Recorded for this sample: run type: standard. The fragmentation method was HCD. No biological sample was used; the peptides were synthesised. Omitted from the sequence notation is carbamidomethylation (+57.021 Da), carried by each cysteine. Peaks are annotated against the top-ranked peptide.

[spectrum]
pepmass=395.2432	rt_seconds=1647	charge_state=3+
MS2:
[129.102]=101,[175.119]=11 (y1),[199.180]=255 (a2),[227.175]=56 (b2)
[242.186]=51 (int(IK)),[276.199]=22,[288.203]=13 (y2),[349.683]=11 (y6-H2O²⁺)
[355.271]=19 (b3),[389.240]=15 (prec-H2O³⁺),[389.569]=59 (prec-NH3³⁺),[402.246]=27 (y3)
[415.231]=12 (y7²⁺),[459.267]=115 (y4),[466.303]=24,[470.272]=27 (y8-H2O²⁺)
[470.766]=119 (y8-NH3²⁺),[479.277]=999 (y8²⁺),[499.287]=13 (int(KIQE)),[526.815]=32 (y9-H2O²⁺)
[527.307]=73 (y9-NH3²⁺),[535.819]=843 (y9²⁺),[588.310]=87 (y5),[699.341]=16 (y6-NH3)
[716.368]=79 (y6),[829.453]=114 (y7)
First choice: LIKIQEGNLR (secure, 99%)
Modified residues: none | Monoisotopic mass: 1182.7085 Da | Mass error: -0.6 ppm | Share of listed intensity explained: 95% | Backbone bonds with an ion: 9 of 9 | Measured neutral mass: 1182.708 Da